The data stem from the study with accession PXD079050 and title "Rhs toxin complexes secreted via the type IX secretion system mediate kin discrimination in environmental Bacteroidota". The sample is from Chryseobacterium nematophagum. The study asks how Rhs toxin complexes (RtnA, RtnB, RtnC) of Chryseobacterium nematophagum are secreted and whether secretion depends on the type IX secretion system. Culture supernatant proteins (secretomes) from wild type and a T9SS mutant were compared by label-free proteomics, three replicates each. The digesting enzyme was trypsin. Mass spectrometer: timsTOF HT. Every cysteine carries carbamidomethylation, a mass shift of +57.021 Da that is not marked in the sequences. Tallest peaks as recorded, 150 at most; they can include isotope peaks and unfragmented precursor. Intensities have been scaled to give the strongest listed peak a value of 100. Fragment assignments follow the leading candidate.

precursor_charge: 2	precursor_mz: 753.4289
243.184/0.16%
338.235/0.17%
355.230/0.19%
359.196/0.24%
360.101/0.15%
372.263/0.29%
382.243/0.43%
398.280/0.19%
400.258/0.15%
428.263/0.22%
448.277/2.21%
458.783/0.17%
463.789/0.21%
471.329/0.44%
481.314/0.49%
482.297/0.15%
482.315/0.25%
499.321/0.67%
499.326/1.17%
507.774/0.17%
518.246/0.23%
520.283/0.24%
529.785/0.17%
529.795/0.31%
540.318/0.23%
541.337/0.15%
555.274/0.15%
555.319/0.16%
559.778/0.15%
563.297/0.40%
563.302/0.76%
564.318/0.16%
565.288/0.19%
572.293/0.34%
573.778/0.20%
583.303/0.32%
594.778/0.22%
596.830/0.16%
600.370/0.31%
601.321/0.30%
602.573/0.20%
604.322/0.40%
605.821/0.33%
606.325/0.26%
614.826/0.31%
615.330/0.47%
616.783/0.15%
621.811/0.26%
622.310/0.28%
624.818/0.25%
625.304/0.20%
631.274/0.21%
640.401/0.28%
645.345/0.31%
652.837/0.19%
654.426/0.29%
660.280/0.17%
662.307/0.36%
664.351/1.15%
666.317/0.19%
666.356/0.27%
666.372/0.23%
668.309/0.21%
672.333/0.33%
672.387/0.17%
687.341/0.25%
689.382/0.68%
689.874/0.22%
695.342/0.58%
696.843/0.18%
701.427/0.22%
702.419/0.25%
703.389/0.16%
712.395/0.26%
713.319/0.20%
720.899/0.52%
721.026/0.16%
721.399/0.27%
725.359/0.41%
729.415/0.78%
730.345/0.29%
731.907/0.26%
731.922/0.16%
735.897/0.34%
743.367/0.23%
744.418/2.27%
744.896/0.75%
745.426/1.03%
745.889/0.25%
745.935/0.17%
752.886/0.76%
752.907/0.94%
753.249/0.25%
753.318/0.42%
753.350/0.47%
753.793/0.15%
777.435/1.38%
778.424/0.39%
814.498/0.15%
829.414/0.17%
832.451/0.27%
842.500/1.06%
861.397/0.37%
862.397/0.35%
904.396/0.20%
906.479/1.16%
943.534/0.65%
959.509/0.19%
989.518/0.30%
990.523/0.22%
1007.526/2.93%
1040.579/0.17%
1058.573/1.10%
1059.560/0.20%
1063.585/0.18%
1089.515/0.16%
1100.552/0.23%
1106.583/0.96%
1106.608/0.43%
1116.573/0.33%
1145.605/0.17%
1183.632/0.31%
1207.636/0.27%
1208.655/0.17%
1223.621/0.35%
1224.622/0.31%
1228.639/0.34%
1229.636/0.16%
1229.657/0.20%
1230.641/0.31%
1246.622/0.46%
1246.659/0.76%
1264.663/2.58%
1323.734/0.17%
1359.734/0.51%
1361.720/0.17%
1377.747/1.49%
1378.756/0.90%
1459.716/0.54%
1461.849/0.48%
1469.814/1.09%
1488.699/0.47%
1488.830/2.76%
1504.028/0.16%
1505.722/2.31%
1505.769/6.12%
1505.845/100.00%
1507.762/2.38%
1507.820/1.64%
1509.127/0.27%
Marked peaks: y4 at 448.277; y5 +D at 563.302; y6 +T at 664.351; y7 +I at 777.435; y8 +E at 906.479; y9 +T at 1007.526; y11 +TV at 1207.636; y11 2+ at 604.322; y12 +G at 1264.663; y13 +L at 1377.747; y13 2+ at 689.382; b4 at 400.258; b5 +V at 499.326; b6 +T at 600.370; b7 +E at 729.415; b8 +I at 842.500; b10 +TD at 1058.573; b10 2+ at 529.795; b11 +S at 1145.605; b12 +T at 1246.659; b13 +I at 1359.734; y9-H2O at 989.518; b4-H2O at 382.243; b5-H2O at 481.314; b5-NH3 at 482.297; b7-NH3 at 712.395; b12-H2O at 1228.639; b12-H2O 2+ at 614.826; a4 at 372.263; a5 at 471.329; a8 at 814.498; precursor-H2O 2+ at 744.418; precursor at 1505.845; b5-H2O M+1 at 482.315; b12-H2O 2+ M+1 at 615.330; y9-H2O M+1 at 990.523; b12-H2O M+1 at 1229.636; y13 M+1 at 1378.756
First choice: KLGTVTEITDSTIK
Conf.: fairly high
Alternatives: nothing close
Modified residues: none
Formula: C65H116N16O24
Monoisotopic mass: 1504.8348 Da
Error: +5.6 ppm
Matched intensity: 73%
Backbone bonds with an ion: 13 of 13
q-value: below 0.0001
Observed mass: 1504.843 Da
Order taken from the database: none